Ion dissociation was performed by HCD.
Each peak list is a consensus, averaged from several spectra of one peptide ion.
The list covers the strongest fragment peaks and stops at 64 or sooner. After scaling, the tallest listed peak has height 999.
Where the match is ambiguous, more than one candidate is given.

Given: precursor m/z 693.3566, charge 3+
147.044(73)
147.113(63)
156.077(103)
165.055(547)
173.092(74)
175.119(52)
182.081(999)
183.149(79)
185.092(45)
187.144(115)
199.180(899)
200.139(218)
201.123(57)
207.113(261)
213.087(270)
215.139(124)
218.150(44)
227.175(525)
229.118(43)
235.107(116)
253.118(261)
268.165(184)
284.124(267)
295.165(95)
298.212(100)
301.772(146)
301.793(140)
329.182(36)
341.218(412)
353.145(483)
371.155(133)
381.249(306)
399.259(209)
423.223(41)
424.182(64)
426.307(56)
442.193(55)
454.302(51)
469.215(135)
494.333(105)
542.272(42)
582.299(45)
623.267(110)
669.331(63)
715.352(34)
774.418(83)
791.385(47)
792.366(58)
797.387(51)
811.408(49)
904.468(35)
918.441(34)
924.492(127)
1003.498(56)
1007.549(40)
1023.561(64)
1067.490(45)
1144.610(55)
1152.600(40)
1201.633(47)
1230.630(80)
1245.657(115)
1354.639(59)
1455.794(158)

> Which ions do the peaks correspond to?
y1: 182.081
y2: 253.118
y6: 623.267
b2: 227.175
b3: 341.218
b4: 454.302
b9: 1007.549
b10: 1144.610
b11: 1245.657
b13: 1455.794
y2-H2O: 235.107
b17-H2O 2+: 904.468
a2: 199.180
a4: 426.307
int(PDA): 284.124
int(NIT): 329.182
int(PDAS): 371.155
int(PLPD): 423.223
int(PDASA): 442.193

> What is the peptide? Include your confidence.
IINITSVHEHTPLPDASAY
ID confidence: 99%

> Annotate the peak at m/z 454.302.
mz=454.302; ion=b4; description=the first 4 residues (IINI), charge 1+

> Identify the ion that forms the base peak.
m/z 182.081 = y1; the last residue (Y), charge 1+.